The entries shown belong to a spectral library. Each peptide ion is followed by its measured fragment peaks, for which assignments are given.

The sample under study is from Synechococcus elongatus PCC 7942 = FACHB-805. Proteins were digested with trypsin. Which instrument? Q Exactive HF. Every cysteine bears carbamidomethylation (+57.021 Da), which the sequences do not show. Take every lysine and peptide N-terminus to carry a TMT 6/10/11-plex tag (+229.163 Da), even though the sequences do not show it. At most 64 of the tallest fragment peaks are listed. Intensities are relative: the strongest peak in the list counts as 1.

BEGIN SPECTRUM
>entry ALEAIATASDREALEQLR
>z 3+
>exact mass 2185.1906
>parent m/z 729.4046
Ion m/z,RA,Annotation
110.072,0.18,
112.087,0.10,imm(R-NH3)
115.087,0.07,
116.071,0.07,
120.081,0.52,
136.076,0.33,
158.093,0.19,y1-NH3
159.092,0.09,
175.119,0.83,y1
176.160,0.09,
183.149,0.11,
185.129,0.08,
188.160,0.08,
197.129,0.07,
214.155,0.17,
216.113,0.18,
230.151,0.07,
230.170,1.00,cleaved tag
233.165,0.16,
242.150,0.08,
248.181,0.55,
270.145,0.13,
271.177,0.14,y2-NH3
273.212,0.11,a1
279.098,0.12,
301.208,0.18,b1
314.171,0.07,internal-LEA
325.187,0.09,
331.219,0.14,
345.197,0.07,
376.276,0.38,
414.292,0.11,b2
416.262,0.12,y3
442.161,0.07,
444.302,0.14,
473.329,0.39,
489.360,0.15,
507.789,0.21,y8^2
543.334,0.23,b3
543.370,0.10,
545.313,0.17,
602.445,0.10,
614.330,0.20,
614.371,0.36,b4
616.385,0.10,
630.405,0.10,
658.397,0.16,
673.372,0.09,
727.455,0.16,b5
758.462,0.10,
798.495,0.09,b6
857.530,0.11,
858.468,0.07,y7
885.977,0.12,b15^2
916.604,0.11,
970.614,0.09,
1014.541,0.07,
1015.041,0.16,
1015.669,0.08,
1119.512,0.10,
1159.611,0.07,
1196.617,0.08,
1197.621,0.15,
1301.840,0.07,
END SPECTRUM
Probability correct: 99%

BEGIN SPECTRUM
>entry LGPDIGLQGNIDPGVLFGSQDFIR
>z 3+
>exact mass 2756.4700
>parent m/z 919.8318
Ion m/z,RA,Annotation
120.081,0.11,imm(F)
143.118,0.07,internal-IG-CO
155.082,0.49,internal-GP
171.113,0.08,internal-IG
172.072,0.11,internal-GN
175.119,0.37,y1
186.087,0.07,internal-QG
213.087,0.11,internal-PD
226.155,0.20,
228.134,0.05,internal-NI
230.170,0.27,cleaved tag
233.165,0.08,
240.134,0.07,
242.150,0.07,internal-LQ
254.150,0.44,internal-PGV
270.108,0.19,internal-GPD
282.120,0.05,
283.104,0.08,
285.156,0.06,internal-GNI
288.203,0.06,y2
299.171,0.06,internal-GLQ
300.130,0.09,internal-QGN
315.259,0.09,a1
339.239,0.08,
341.182,0.08,
343.254,0.22,b1
345.197,0.08,
351.166,0.06,
367.234,0.09,internal-PGVL
368.193,0.05,
369.177,0.06,internal-DPGV
376.276,0.07,
391.734,0.10,
400.276,0.16,b2
435.272,0.40,y3
448.276,0.06,
540.816,0.09,
550.299,0.07,y4
565.319,0.06,
612.355,1.00,b4
654.380,0.08,
678.357,0.05,y5
678.403,0.09,
697.445,0.06,a5
725.439,0.34,b5
765.389,0.10,y6
782.461,0.98,b6
791.489,0.08,
822.410,0.49,y7
867.550,0.23,a7
895.545,0.50,b7
969.479,0.56,y8
995.608,0.06,a8
1023.604,0.25,b8
1080.625,0.10,b9
1082.563,0.55,y9
1181.631,0.08,y10
1194.669,0.24,b10
1238.654,0.12,y11
1307.754,0.06,b11
1335.706,0.84,y12
1405.753,0.05,b12-NH3
1422.779,0.22,b12
1450.734,0.10,y13
END SPECTRUM
Probability correct: 99%

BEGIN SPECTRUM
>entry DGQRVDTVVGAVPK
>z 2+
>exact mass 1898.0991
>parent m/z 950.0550
Ion m/z,RA,Annotation
158.136,0.01,
175.119,0.04,
176.160,0.03,
188.160,0.02,
211.792,0.05,
230.170,0.30,cleaved tag
248.181,0.03,
345.197,0.04,b1
376.276,0.09,y1
472.326,0.02,
473.329,1.00,y2
556.284,0.05,
572.397,0.06,y3
628.844,0.05,b10^2
643.434,0.02,y4
644.357,0.03,
650.365,0.02,
664.362,0.09,b11^2
669.353,0.02,b4-NH3
686.379,0.03,b4
700.455,0.05,y5
713.897,0.03,b12^2
714.398,0.04,b12^2 isotope
731.404,0.03,
777.962,0.19,y13^2
778.464,0.28,y13^2 isotope
799.524,0.03,y6
828.488,0.02,
871.495,0.01,
883.448,0.04,b6-NH3
900.474,0.15,b6
928.544,0.02,
941.052,0.02,precursor-H2O^2
941.550,0.10,precursor-NH3^2
983.527,0.02,
999.640,0.05,y8
1054.601,0.04,
1082.596,0.02,
1083.577,0.02,
1101.593,0.01,
1169.647,0.02,
1171.664,0.01,a9
1182.637,0.02,b9-NH3
1197.656,0.01,
1199.658,0.01,b9
1239.657,0.02,b10-NH3
1256.682,0.02,b10
1299.723,0.05,a11
1310.694,0.03,b11-NH3
1327.718,0.07,b11
1380.776,0.02,
1396.793,0.02,
1397.792,0.05,
1398.792,0.19,a12
1399.795,0.19,a12 isotope
1409.765,0.03,b12-NH3
1426.786,0.09,b12
1427.790,0.11,b12 isotope
1541.852,0.03,
1670.948,0.02,
1723.964,0.02,
1724.965,0.04,
1740.982,0.04,
1741.984,0.15,
END SPECTRUM
Probability correct: 99%

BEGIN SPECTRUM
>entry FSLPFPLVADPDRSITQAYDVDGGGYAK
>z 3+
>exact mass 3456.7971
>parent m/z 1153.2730
Ion m/z,RA,Annotation
120.081,0.06,imm(F)
136.076,0.12,imm(Y)
143.118,0.06,
172.108,0.08,internal-QA-CO
173.150,0.06,
175.119,0.09,
176.160,0.06,
183.149,0.08,internal-LP-CO
186.153,0.05,
188.160,0.05,
200.103,0.11,internal-QA
211.144,0.12,internal-LP
217.134,0.05,internal-PF-CO
226.119,0.05,
230.170,1.00,cleaved tag
245.129,0.07,internal-PF
248.181,0.18,
299.171,0.05,
310.213,0.05,internal-PLV
349.244,0.14,a1
352.162,0.05,
376.276,0.40,y1
377.239,0.31,b1
433.297,0.10,
436.276,0.11,a2
446.260,0.08,b2-H2O
447.313,0.19,y2
464.271,0.76,b2
496.277,0.11,internal-PLVAD
547.345,0.04,
549.360,0.32,a3
559.345,0.14,b3-H2O
577.355,0.64,b3
610.377,0.06,y3
614.279,0.04,
659.392,0.04,
667.398,0.06,y4
674.408,0.06,b4
724.418,0.04,y5
740.397,0.04,
781.441,0.55,y6
793.481,0.10,a5
821.476,0.25,b5
896.468,0.10,y7
965.497,0.12,y16^2
965.999,0.16,y16^2 isotope
995.537,0.20,y8
1031.613,0.07,b7
1063.032,0.05,y18-NH3^2
1071.538,0.38,y18^2
1072.039,0.76,y18^2 isotope
1110.559,0.05,y9
1121.620,0.05,
1130.681,0.05,b8
1147.533,0.12,
1232.643,0.07,
1273.626,0.04,y10
1316.747,0.19,b10
1317.750,0.20,b10 isotope
1319.672,0.08,
1339.691,0.08,
1361.635,0.14,
1441.734,0.13,
1984.948,0.04,
END SPECTRUM
Probability correct: 99%